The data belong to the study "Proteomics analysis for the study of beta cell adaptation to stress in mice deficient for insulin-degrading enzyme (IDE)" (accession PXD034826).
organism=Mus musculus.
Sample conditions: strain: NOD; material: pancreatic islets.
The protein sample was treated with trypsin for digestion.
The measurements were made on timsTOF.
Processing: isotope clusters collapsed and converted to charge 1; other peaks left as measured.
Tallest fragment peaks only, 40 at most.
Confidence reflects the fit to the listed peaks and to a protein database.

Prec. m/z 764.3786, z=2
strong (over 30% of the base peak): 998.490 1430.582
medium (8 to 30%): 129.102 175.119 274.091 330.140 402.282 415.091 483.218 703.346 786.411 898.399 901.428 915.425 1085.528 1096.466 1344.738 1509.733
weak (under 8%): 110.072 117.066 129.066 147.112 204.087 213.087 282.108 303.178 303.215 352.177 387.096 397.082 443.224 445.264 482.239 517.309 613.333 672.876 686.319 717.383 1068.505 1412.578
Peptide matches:
- [Carbamidomethyl]-SGQLGLPDEENRR	low, 60%
Precursor neutral mass: 1526.743 Da
Ions assigned: 175.119 = y1+; 445.264 = y3+; 703.346 = y5+; 915.425 = y7+; 1085.528 = y9+; 330.140 = b3+; 443.224 = b4+; 613.333 = b6+; 686.319 = y5-NH3+; 898.399 = y7-NH3+; 1068.505 = y9-NH3+; 482.239 = b5-H2O+; 483.218 = b5-NH3+; 117.066 = a1+